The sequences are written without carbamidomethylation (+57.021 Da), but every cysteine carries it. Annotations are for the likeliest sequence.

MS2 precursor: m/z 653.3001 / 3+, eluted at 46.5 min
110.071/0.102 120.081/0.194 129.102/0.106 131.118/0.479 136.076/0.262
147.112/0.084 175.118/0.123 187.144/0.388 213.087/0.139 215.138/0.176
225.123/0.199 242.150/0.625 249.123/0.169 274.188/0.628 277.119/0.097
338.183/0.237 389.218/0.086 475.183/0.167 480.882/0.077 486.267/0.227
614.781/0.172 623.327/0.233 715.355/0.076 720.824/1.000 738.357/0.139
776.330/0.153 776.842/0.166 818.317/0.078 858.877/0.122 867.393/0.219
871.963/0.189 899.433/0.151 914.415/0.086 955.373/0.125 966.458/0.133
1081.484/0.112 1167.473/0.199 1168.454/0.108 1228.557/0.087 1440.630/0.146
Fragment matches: 110.071 -> Imm-H, 120.081 -> Imm-F, 175.118 -> y1, 213.087 -> int. PD, 225.123 -> b2-NH3, 242.150 -> b2, 249.123 -> int. FE-CO, 274.188 -> y2, 277.119 -> int. FE, 389.218 -> b3, 475.183 -> int. PDFD, 486.267 -> y4, 614.781 -> y10++, 623.327 -> y5, 720.824 -> y12++, 738.357 -> y6, 776.330 -> b13-H2O++, 776.842 -> b13-NH3++, 858.877 -> y14++, 867.393 -> y7, 966.458 -> y8, 1081.484 -> y9, 1228.557 -> y10, 1440.630 -> y12
Top hit: LQFEPDFDVEDHPDVR - 0.99
Modifications: none
Calculated mass: 1956.8854 Da
Precursor mass error: -3.5 ppm
Cleavages seen: 12 of 15
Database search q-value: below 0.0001
Order not fixed by the main ion series: L1-Q2, P5-D6, P13-D14

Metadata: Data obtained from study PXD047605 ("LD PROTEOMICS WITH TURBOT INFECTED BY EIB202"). The sample under study is from Scophthalmus maximus. Sample details: material: liver lipid droplets; time: 48 hours post-injection; treatment: PBS injection (control). Digest: trypsin. Instrument and fragmentation method: Q Exactive HF, HCD.